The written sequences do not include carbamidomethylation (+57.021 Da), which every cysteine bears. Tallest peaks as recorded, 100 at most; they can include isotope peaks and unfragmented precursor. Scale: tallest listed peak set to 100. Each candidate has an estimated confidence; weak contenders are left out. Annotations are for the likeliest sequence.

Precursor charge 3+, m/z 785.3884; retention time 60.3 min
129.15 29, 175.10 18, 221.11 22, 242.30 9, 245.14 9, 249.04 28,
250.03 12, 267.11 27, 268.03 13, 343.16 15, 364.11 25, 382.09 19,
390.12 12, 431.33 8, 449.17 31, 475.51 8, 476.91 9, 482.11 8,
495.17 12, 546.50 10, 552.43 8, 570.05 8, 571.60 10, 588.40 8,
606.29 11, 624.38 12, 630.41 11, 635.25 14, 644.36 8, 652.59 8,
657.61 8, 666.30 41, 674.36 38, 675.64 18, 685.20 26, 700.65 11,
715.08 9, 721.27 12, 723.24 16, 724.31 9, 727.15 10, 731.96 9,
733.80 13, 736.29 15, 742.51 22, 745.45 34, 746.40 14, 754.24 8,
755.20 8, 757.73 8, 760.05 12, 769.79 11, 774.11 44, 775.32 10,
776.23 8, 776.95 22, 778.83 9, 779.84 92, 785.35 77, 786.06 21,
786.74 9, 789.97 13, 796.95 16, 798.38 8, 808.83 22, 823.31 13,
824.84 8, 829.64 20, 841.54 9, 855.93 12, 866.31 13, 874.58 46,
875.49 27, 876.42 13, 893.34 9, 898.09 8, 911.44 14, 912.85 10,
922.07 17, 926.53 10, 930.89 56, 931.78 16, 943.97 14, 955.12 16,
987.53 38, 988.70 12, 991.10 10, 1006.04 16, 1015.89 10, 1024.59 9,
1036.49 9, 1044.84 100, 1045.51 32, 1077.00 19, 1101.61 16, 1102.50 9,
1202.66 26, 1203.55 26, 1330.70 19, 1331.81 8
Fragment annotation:
y1	175.10
y6	674.36
y7	745.45
y8	874.58
y9	987.53
y10	1101.61
y11	1202.66
y12	1330.70
y12^2	666.30
y14^2	757.73
y16^2	866.31
y17^2	930.89
y19^2	1044.84
b2	267.11
b3	382.09
b4	495.17
b5	624.38
b8	911.44
b9	1024.59
b3-H2O	364.11
b5-H2O	606.29
b6-H2O	721.27
y7 isotope	746.40
y8 isotope	875.49
y9 isotope	988.70
y10 isotope	1102.50
y12 isotope	1331.81
Candidates, best first:
- EHDIEDTALKTNLEAAEEVAR 0.99
Modifications: none
Molecular formula: C98H160N28O39
Monoisotopic mass: 2353.1397 Da
Share of listed intensity explained: 37%
Bonds covered: 14 of 20
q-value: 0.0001
Source protein: Ribonuclease E (rne, A0AAX3WBP7)

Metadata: In terms of species, the sample is from Methylorubrum extorquens PA1. Digestion: trypsin. Mass spectrometer: Orbitrap Fusion. Fragmentation method: HCD. Fragment masses are of low resolution, good to about 0.5 m/z.